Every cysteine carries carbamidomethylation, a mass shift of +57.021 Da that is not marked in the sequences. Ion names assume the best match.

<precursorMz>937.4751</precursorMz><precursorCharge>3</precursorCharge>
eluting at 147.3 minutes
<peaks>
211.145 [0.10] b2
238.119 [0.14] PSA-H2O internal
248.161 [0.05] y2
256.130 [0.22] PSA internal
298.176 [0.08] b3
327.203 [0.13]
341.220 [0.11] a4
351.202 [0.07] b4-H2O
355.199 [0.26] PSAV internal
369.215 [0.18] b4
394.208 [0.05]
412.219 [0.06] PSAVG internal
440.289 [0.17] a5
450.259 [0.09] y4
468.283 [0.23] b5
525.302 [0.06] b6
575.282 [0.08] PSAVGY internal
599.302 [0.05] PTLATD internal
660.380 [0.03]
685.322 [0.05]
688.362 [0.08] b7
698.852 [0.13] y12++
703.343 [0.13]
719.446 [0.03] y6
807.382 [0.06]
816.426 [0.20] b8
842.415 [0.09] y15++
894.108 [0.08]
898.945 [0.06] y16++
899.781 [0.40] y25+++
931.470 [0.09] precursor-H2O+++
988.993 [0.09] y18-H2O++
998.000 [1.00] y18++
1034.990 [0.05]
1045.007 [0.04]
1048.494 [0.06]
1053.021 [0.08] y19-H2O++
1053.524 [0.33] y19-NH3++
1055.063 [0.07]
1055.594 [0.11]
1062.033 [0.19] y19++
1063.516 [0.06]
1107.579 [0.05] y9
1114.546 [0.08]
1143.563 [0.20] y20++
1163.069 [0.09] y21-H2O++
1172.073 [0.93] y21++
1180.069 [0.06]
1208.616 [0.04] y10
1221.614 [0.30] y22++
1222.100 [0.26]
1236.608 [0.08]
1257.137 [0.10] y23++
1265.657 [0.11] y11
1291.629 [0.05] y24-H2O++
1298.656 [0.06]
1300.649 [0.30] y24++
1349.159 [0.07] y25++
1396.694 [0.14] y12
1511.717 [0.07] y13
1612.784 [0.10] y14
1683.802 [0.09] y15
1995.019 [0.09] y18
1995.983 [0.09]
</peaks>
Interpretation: IPSAVGYQPTLATDMGTMQERITTTK (confidence 99%)
Modifications: none
Molecular formula: C120H200N32O41S2
Precursor error: +1.6 ppm
Cleavages seen: 19 of 25
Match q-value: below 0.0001
From protein: ATP synthase F(1) complex catalytic subunit beta, mitochondrial (Atp5f1b, P56480)
Location: 325-350
Protein's organism: Mus musculus

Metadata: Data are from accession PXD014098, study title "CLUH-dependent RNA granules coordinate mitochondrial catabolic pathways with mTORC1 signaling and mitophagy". Species of origin: Mus musculus. Sample details: material: primary hepatocytes; genotype: liver-specific Cluh knockout. Proteins were subjected to digestion with trypsin. Spectra were acquired by HCD fragmentation; the instrument was Q Exactive.